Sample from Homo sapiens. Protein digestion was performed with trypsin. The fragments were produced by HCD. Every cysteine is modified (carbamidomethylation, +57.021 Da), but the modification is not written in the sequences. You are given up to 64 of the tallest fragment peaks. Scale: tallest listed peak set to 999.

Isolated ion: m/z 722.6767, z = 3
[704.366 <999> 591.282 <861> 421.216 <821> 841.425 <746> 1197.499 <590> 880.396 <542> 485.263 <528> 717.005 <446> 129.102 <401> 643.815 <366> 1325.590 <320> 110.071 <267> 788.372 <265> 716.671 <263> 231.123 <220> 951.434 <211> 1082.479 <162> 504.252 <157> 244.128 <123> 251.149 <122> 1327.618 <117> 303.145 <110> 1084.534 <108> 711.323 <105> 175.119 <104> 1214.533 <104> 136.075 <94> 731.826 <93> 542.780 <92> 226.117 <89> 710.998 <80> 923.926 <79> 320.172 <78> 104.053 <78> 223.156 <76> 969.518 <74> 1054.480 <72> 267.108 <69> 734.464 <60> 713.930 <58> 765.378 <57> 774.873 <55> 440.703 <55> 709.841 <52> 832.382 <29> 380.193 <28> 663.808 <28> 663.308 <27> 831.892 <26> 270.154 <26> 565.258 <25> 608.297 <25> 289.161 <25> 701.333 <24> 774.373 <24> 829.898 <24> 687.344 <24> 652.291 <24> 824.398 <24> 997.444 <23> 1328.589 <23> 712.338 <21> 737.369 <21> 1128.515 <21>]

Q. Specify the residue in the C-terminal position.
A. Arginine [R].

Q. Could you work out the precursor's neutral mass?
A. From (m/z − 1.00728) × 3 we get 2165.008 Da.

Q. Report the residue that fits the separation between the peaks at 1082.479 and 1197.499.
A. The interval measures 115.020 and matches aspartate (D), residue mass 115.027.

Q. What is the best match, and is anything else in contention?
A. YRGMGSLDAMDKHLSSQNR
Conf.: very high, 99%

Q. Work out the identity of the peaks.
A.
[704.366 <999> [y6] 591.282 <861> [y5] 421.216 <821> [y7^2] 841.425 <746> [y7] 1197.499 <590> [b11] 880.396 <542> [b8] 485.263 <528> [y8^2] 717.005 <446> [prec-17^3] 129.102 <401> [?] 643.815 <366> [y11^2] 1325.590 <320> [b12] 110.071 <267> [immonium H] 788.372 <265> [b14^2] 716.671 <263> [prec-18^3] 231.123 <220> [?] 951.434 <211> [b9] 1082.479 <162> [b10] 504.252 <157> [y4] 244.128 <123> [int(DK)] 251.149 <122> [int(HL)] 1327.618 <117> [?] 303.145 <110> [b2-17] 1084.534 <108> [y9] 711.323 <105> [?] 175.119 <104> [y1] 1214.533 <104> [?] 136.075 <94> [immonium Y] 731.826 <93> [b13^2] 542.780 <92> [y9^2] 226.117 <89> [?] 710.998 <80> [?] 923.926 <79> [y17^2] 320.172 <78> [b2] 104.053 <78> [immonium M] 223.156 <76> [int(HL-28)] 969.518 <74> [y8] 1054.480 <72> [a10] 267.108 <69> [?] 734.464 <60> [?] 713.930 <58> [?] 765.378 <57> [b7] 774.873 <55> [?] 440.703 <55> [b8^2] 709.841 <52> [?] 832.382 <29> [?] 380.193 <28> [?] 663.808 <28> [b12^2+i] 663.308 <27> [b12^2] 831.892 <26> [b15^2] 270.154 <26> [?] 565.258 <25> [b5] 608.297 <25> [y10^2] 289.161 <25> [y2] 701.333 <24> [y12^2] 774.373 <24> [?] 829.898 <24> [y15^2] 687.344 <24> [y6-17] 652.291 <24> [b6] 824.398 <24> [y7-17] 997.444 <23> [?] 1328.589 <23> [?] 712.338 <21> [?] 737.369 <21> [a7] 1128.515 <21> [?]]

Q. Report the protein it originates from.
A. Inosine-5'-monophosphate dehydrogenase 2 (IMPDH2, P12268), residues 411 to 429.

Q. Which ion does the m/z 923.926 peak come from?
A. m/z 923.926 represents y17^2, namely the last 17 residues (GMGSLDAMDKHLSSQNR), charge 2+.